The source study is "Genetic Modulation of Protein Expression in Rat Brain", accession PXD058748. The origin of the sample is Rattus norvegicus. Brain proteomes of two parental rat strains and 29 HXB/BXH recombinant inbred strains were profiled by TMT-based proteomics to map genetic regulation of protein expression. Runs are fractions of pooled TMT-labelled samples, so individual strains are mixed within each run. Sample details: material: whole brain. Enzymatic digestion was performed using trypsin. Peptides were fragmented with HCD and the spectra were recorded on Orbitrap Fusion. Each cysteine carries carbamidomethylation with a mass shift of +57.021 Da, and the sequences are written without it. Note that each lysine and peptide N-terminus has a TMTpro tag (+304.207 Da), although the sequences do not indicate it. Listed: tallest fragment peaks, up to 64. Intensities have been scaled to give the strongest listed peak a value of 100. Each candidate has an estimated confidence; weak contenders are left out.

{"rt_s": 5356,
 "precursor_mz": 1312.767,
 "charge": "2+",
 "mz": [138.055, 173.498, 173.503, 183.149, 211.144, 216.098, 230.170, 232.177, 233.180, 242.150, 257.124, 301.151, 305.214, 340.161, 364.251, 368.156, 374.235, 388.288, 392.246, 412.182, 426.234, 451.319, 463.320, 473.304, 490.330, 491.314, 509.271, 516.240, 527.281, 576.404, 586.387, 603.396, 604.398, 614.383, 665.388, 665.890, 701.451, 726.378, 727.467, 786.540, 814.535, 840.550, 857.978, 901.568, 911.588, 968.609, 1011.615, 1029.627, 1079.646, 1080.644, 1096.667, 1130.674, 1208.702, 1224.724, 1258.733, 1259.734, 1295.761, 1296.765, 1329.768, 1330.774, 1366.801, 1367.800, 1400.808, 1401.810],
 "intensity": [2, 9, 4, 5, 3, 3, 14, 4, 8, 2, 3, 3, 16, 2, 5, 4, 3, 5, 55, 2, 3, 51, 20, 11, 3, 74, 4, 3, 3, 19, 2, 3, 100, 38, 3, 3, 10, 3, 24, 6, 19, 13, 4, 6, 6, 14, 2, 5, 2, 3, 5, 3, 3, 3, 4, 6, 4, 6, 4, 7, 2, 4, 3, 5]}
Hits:
1) SVLPISQTQAAQQGALLYK (prob. 99%)
Mods: only the fixed ones
Molecular formula: C106[13C]14H200N26[15N]4O34
Theoretical neutral mass: 2623.5194 Da
Cleavages seen: 18 of 18
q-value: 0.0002
Species: Rattus norvegicus
Residues the ladder does not order: none
Interpreted peaks: internal LP-CO (183.149); internal LP (211.144); internal SQ (216.098); internal GAL (242.150); internal QQ (257.124); internal TQA (301.151); cleaved tag (305.214); a1 (364.251); b1 (392.246); internal PISQ (426.234); y1 (451.319); a2 (463.320); b2-H2O (473.304); b2 (491.314); internal PISQT (527.281); a3 (576.404); b3-H2O (586.387); b3 (604.398); y2 (614.383); b4 (701.451); y3 (727.467); a5 (786.540); b5 (814.535); y4 (840.550); b6 (901.568); y5 (911.588); y6 (968.609); b7-H2O (1011.615); b7 (1029.627); y7-NH3 (1079.646); y7-NH3 13C (1080.644); y7 (1096.667); b8 (1130.674); y8 (1224.724); b9 (1258.733); b9 13C (1259.734); y9 (1295.761); y9 13C (1296.765); b10 (1329.768); y10 (1366.801); y10 13C (1367.800); b11 (1400.808); b11 13C (1401.810)